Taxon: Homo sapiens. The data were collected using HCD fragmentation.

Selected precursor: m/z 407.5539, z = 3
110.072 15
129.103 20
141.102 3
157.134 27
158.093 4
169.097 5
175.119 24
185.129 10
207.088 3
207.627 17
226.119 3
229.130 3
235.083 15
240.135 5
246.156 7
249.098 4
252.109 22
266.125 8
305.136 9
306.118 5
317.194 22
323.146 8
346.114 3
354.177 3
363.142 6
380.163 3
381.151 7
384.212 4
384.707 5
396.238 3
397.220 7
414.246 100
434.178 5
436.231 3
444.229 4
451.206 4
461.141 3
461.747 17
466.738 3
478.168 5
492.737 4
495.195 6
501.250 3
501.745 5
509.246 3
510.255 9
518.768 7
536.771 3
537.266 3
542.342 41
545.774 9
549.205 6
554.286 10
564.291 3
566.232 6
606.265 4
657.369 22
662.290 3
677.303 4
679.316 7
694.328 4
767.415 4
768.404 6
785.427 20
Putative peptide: LANHQDKPAAR
Reliability: 99%
Modifications: none | Theoretical neutral mass: 1219.6422 Da | Neutral mass: 1219.640 Da
Peaks accounted for: 175.119 [y1] | 246.156 [y2] | 317.194 [y3] | 414.246 [y4] | 207.627 [y4(2+)] | 542.342 [y5] | 657.369 [y6] | 785.427 [y7] | 461.747 [y8(2+)] | 518.768 [y9(2+)] | 554.286 [y10(2+)] | 185.129 [b2] | 436.231 [b4] | 564.291 [b5] | 679.316 [b6] | 158.093 [y1-NH3] | 229.130 [y2-NH3] | 396.238 [y4-H2O] | 397.220 [y4-NH3] | 767.415 [y7-H2O] | 768.404 [y7-NH3] | 384.212 [y7-H2O(2+)] | 384.707 [y7-NH3(2+)] | 510.255 [y9-NH3(2+)] | 545.774 [y10-NH3(2+)] | 662.290 [b6-NH3] | 157.134 [a2] | 141.102 [int(PA-CO)] | 169.097 [int(PA)] | 240.135 [int(PAA)] | 252.109 [int(NH)] | 266.125 [int(HQ)] | 323.146 [int(ANH)] | 381.151 [int(HQD)] | 451.206 [int(ANHQ)] | 495.195 [int(NHQD)] | 509.246 [int(HQDK)] | 110.072 [immonium H]